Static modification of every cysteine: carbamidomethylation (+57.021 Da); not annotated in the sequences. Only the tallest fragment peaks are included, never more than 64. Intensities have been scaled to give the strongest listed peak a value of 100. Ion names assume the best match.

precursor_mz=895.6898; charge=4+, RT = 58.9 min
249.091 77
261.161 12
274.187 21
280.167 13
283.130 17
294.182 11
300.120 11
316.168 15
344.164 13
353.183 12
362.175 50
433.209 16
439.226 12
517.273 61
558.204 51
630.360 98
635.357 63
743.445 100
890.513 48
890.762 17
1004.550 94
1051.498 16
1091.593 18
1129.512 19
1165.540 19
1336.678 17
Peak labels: 274.187: y2 | 517.273: y4 | 630.360: y5 | 743.445: y6 | 890.513: y7 | 1004.550: y8 | 1336.678: y23(2+) | 249.091: b2 | 362.175: b3 | 433.209: b4 | 344.164: b3-H2O | 1165.540: b22-H2O(2+) | 261.161: int(FI) | 558.204: int(PSEED)
First choice: M[+15.9949]TIAGTTDTPTDVTHHPIPSEEDINFILNEVR [fairly confident, 90%]
Modifications: oxidation on M1
Monoisotopic mass: 3578.7199 Da
Mass error: +2.8 ppm
Explained intensity: 75%
From protein: Glycerol-3-phosphate dehydrogenase, mitochondrial (Gpd2, Q64521)

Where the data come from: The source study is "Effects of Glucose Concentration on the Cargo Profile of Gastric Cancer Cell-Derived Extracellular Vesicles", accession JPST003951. The sample analysed here came from Mus musculus. Sample conditions: strain: GAN-KP gastric cancer cells; material: extracellular vesicles from conditioned medium. For digestion, trypsin was used. Spectrometer: Q Exactive.